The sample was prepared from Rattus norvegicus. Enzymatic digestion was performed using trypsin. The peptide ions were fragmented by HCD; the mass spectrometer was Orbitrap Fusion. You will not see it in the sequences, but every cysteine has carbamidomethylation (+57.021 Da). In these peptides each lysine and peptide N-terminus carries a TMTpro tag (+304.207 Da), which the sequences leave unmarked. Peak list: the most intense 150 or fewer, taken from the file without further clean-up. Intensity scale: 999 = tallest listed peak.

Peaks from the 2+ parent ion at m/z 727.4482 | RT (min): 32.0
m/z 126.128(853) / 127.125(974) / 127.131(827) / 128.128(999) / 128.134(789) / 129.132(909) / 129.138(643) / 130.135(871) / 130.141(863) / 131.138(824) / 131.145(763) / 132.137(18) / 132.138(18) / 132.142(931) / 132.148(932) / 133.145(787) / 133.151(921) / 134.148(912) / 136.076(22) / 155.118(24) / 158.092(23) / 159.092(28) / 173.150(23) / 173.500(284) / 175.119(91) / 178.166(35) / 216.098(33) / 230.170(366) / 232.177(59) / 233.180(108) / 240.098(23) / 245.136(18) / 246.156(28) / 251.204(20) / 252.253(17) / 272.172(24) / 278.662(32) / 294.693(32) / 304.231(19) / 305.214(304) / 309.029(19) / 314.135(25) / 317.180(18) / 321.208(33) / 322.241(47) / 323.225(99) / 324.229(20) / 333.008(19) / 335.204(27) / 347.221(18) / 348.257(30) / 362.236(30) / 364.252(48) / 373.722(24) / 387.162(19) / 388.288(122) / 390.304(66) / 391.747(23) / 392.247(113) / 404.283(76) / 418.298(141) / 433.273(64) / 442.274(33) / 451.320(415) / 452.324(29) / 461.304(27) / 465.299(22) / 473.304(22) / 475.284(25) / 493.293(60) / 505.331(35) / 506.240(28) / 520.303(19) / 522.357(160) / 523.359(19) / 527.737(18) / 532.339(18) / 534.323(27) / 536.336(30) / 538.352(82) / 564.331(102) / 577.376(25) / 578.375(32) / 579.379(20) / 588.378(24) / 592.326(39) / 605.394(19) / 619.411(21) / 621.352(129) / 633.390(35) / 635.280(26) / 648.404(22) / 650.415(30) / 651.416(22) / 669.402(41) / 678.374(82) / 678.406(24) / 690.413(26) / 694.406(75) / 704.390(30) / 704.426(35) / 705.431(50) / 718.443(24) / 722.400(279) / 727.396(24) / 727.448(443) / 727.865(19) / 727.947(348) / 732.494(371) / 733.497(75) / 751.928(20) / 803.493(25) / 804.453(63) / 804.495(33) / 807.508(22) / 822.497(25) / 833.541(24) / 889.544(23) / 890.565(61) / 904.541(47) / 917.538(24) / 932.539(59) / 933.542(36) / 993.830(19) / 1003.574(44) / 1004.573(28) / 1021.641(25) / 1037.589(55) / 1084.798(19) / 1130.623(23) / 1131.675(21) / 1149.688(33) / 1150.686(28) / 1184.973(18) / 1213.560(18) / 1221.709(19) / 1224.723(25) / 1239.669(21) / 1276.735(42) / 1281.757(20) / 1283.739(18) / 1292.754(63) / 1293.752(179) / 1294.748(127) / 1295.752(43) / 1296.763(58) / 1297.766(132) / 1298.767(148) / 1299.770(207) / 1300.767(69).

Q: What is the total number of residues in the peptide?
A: It has 9 residues.

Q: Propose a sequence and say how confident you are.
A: STAGTPLAK
Conf.: 99%

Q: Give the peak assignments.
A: 126.128 -> reporter | 127.125 -> reporter | 127.131 -> reporter | 128.128 -> reporter | 128.134 -> reporter | 129.132 -> reporter | 129.138 -> reporter | 130.135 -> reporter | 130.141 -> reporter | 131.138 -> reporter | 131.145 -> reporter | 132.137 -> reporter | 132.138 -> reporter | 132.142 -> reporter | 132.148 -> reporter | 133.145 -> reporter | 133.151 -> reporter | 134.148 -> reporter | 305.214 -> intact tag | 364.252 -> a1 | 392.247 -> b1 | 451.320 -> y1 | 452.324 -> y1 iso1 | 465.299 -> a2 | 475.284 -> b2-18 | 493.293 -> b2 | 505.331 -> y2-17 | 522.357 -> y2 | 523.359 -> y2 iso1 | 536.336 -> a3 | 564.331 -> b3 | 621.352 -> b4 | 694.406 -> a5 | 704.390 -> b5-18 | 718.443 -> precursor-18^2 | 722.400 -> b5 | 727.448 -> precursor^2 | 727.947 -> precursor^2 iso1 | 732.494 -> y4 | 733.497 -> y4 iso1 | 833.541 -> y5 | 890.565 -> y6 | 904.541 -> a7 | 932.539 -> b7 | 933.542 -> b7 iso1 | 1003.574 -> b8 | 1004.573 -> b8 iso1

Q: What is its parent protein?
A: Myosin light chain 6B like 1 (Myl6bl1, D3ZHA7), residues 24 to 32.

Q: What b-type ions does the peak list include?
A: b1, b2, b3, b4, b5, b7 and b8.

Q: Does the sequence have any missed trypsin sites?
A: No site was missed.